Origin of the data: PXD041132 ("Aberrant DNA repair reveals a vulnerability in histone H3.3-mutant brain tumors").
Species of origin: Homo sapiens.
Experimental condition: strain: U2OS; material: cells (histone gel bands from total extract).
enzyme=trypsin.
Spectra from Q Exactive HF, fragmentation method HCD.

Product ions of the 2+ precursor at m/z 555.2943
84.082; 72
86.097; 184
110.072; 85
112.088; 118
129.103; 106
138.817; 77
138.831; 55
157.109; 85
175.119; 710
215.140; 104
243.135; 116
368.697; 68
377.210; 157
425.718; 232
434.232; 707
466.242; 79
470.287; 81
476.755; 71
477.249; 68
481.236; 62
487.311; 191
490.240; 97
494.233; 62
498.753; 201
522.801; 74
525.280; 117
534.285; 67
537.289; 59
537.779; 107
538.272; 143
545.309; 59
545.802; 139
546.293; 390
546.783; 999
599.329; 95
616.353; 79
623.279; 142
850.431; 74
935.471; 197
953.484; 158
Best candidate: IENHEGVRR
Reliability: 0.99
Alternative assignments: none
PTMs: none
Chemical formula: C45H76N18O15
Calculated monoisotopic mass: 1108.5738 Da
Intensity explained: 79%
Bond coverage: 6 of 8
Source protein: Pyruvate kinase PKM (PKM, P14618)
Protein's organism: Homo sapiens
Order taken from the database: G6-R8
Fragment matches:
84.082; 72 "unassigned"
86.097; 184 "immonium L/I"
110.072; 85 "immonium H"
112.088; 118 "immonium R-NH3"
129.103; 106 "unassigned"
138.817; 77 "unassigned"
138.831; 55 "unassigned"
157.109; 85 "y1-H2O+"
175.119; 710 "y1+"
215.140; 104 "a2+"
243.135; 116 "b2+"
368.697; 68 "y6-NH3++"
377.210; 157 "y6++"
425.718; 232 "y7-NH3++"
434.232; 707 "y7++"
466.242; 79 "a4+"
470.287; 81 "y4-NH3+"
476.755; 71 "unassigned"
477.249; 68 "unassigned"
481.236; 62 "unassigned"
487.311; 191 "y4+"
490.240; 97 "y8-NH3++"
494.233; 62 "b4+"
498.753; 201 "y8++"
522.801; 74 "unassigned"
525.280; 117 "unassigned"
534.285; 67 "unassigned"
537.289; 59 "unassigned"
537.779; 107 "unassigned"
538.272; 143 "unassigned"
545.309; 59 "unassigned"
545.802; 139 "unassigned"
546.293; 390 "precursor-H2O++"
546.783; 999 "precursor-NH3++"
599.329; 95 "y5-NH3+"
616.353; 79 "y5+"
623.279; 142 "b5+"
850.431; 74 "y7-NH3+"
935.471; 197 "b8+"
953.484; 158 "unassigned"